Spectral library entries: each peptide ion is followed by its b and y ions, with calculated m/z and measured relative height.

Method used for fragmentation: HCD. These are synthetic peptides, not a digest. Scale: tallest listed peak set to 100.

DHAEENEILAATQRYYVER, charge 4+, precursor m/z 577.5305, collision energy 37
mz=175.119, intensity=40, annotation=y1
mz=253.093, intensity=20, annotation=b2
mz=324.130, intensity=13, annotation=b3
mz=453.173, intensity=12, annotation=b4
mz=557.786, intensity=6, annotation=y8(2+)
mz=582.215, intensity=12, annotation=b5
mz=593.304, intensity=26, annotation=y9(2+)
mz=628.823, intensity=61, annotation=y10(2+)
mz=685.365, intensity=100, annotation=y11(2+)
mz=696.258, intensity=17, annotation=b6
mz=729.357, intensity=11, annotation=y5
mz=741.907, intensity=20, annotation=y12(2+)
mz=806.428, intensity=5, annotation=y13(2+)
mz=825.301, intensity=43, annotation=b7
mz=938.385, intensity=6, annotation=b8

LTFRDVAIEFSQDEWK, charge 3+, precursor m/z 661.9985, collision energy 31
mz=147.113, intensity=17, annotation=y1
mz=215.139, intensity=15, annotation=b2
mz=333.192, intensity=18, annotation=y2
mz=402.224, intensity=10, annotation=b7(2+)
mz=462.235, intensity=6, annotation=y3
mz=577.262, intensity=18, annotation=y4
mz=640.338, intensity=10, annotation=b11(2+)
mz=705.320, intensity=14, annotation=y5
mz=732.404, intensity=19, annotation=b6
mz=792.352, intensity=52, annotation=y6
mz=803.441, intensity=100, annotation=b7
mz=916.525, intensity=39, annotation=b8
mz=935.952, intensity=8, annotation=y15(2+)
mz=939.421, intensity=42, annotation=y7
mz=1045.568, intensity=33, annotation=b9
mz=1068.463, intensity=27, annotation=y8

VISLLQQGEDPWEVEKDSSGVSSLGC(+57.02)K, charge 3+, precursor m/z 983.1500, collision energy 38
mz=147.113, intensity=30, annotation=y1
mz=213.160, intensity=100, annotation=b2
mz=300.192, intensity=81, annotation=b3
mz=307.143, intensity=58, annotation=y2
mz=364.165, intensity=91, annotation=y3
mz=413.276, intensity=16, annotation=b4
mz=477.249, intensity=35, annotation=y4
mz=564.281, intensity=43, annotation=y5
mz=612.798, intensity=5, annotation=y12(2+)
mz=651.313, intensity=65, annotation=y6
mz=750.381, intensity=12, annotation=y7
mz=807.403, intensity=27, annotation=y8
mz=884.415, intensity=14, annotation=y16(2+)
mz=894.435, intensity=16, annotation=y9
mz=932.941, intensity=11, annotation=y17(2+)
mz=981.467, intensity=34, annotation=y10
mz=1096.494, intensity=27, annotation=y11
mz=1224.589, intensity=21, annotation=y12
mz=1353.631, intensity=19, annotation=y13
mz=1452.700, intensity=16, annotation=y14
mz=1581.742, intensity=6, annotation=y15

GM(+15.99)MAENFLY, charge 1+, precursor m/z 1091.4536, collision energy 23
mz=336.105, intensity=7, annotation=b3
mz=407.142, intensity=7, annotation=b4
mz=536.184, intensity=22, annotation=b5
mz=556.277, intensity=6, annotation=y4
mz=650.227, intensity=18, annotation=b6
mz=685.319, intensity=6, annotation=y5
mz=756.356, intensity=10, annotation=y6
mz=797.296, intensity=88, annotation=b7
mz=887.397, intensity=9, annotation=y7
mz=910.380, intensity=100, annotation=b8

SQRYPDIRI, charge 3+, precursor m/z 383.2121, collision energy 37
mz=132.102, intensity=2, annotation=y1
mz=186.603, intensity=5, annotation=b3(2+)
mz=216.098, intensity=7, annotation=b2
mz=268.135, intensity=24, annotation=b4(2+)
mz=288.203, intensity=100, annotation=y2
mz=307.187, intensity=2, annotation=y5(2+)
mz=372.199, intensity=30, annotation=b3
mz=401.287, intensity=73, annotation=y3
mz=466.769, intensity=2, annotation=y7(2+)
mz=516.314, intensity=21, annotation=y4
mz=530.799, intensity=1, annotation=y8(2+)
mz=535.262, intensity=4, annotation=b4
mz=613.367, intensity=11, annotation=y5
mz=747.342, intensity=1, annotation=b6
mz=776.430, intensity=2, annotation=y6